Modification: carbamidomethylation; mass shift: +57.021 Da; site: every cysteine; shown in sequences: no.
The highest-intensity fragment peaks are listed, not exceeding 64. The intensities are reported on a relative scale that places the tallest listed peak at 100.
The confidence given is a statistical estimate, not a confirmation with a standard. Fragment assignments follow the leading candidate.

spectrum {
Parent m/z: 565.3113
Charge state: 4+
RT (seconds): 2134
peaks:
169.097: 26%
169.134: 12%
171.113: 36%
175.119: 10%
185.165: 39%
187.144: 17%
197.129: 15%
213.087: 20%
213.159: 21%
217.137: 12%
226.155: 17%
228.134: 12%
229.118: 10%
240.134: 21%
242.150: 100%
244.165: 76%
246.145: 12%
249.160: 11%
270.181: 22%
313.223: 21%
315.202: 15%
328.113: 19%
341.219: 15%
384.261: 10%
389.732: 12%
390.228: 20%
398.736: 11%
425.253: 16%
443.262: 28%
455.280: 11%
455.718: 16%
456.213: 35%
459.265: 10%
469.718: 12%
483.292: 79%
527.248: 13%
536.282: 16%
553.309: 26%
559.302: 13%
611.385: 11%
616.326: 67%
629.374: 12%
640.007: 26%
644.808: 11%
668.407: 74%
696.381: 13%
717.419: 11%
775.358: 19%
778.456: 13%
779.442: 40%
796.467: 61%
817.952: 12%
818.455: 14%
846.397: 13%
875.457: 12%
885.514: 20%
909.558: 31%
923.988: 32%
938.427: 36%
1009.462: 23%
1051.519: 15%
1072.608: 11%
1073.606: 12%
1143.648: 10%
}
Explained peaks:
- 242.150: b3
- 483.292: y5
- 244.165: y2
- 668.407: y7
- 616.326: y17^3
- 796.467: y8
- 779.442: y8-NH3
- 185.165: internal LV-CO
- 171.113: internal GL
- 923.988: y17^2
- 909.558: y9
- 640.007: y18^3
- 169.097: internal AP
- 270.181: internal GLV
- 213.159: internal LV
- 240.134: internal PAA
- 313.223: a4
- 390.228: y8-NH3^2
- 213.087: internal PD
- 328.113: internal PDD
- 226.155: y2-H2O
- 315.202: y3
- 341.219: b4
- 818.455: y15^2+i
- 696.381: y13^2
- 875.457: y16^2
- 817.952: y15^2
- 1073.606: y10+i
- 398.736: y8^2
- 1072.608: y10
- 455.280: y9^2
- 611.385: y6
- 1143.648: y11
Candidate: AGLVAPDDKTFAYIQGKPAAPK 0.99
Mods: none; Molecular formula: C104H164N26O30; Intensity explained: 67%; Backbone bonds with an ion: 15 of 21; Species: Caulobacter vibrioides; Measured neutral mass: 2257.216 Da

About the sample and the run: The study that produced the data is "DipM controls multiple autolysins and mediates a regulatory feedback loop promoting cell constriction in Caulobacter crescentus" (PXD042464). Sample: Caulobacter vibrioides. Sample details: strain: NA1000 derivative; material: cells; extract: anti-FLAG co-immunoprecipitation after formaldehyde crosslinking. Enzyme: trypsin. How were the spectra acquired? On Q Exactive Plus, using HCD.